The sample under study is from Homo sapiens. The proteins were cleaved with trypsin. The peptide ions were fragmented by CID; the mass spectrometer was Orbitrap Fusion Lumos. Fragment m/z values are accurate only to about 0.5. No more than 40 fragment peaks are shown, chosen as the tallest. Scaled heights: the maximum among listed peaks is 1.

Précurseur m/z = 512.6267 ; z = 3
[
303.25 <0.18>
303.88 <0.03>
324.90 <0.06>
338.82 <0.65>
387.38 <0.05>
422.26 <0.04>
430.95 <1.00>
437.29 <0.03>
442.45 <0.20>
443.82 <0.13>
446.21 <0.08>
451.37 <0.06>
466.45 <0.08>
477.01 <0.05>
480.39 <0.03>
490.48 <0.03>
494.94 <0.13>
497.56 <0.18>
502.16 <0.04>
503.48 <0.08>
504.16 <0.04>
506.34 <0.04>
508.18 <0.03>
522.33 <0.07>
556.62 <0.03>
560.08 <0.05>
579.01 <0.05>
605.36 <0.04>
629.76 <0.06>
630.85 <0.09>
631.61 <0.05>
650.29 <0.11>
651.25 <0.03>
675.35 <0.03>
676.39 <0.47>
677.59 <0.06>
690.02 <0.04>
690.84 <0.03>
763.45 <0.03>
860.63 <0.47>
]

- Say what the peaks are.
  451.37 is y3, 522.33 is y4, 650.29 is y5, 763.45 is y6, 860.63 is y7, 430.95 is y7^2, 466.45 is y8^2, 442.45 is b1, 605.36 is b2, 303.25 is b2^2, 676.39 is b3, 338.82 is b3^2, 443.82 is b5^2, 651.25 is y5 13C

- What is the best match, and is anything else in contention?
  1. [TMTpro]-HYAPLQAYLR: 0.99

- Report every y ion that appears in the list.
  y3, y4, y5, y6, y7 and y8.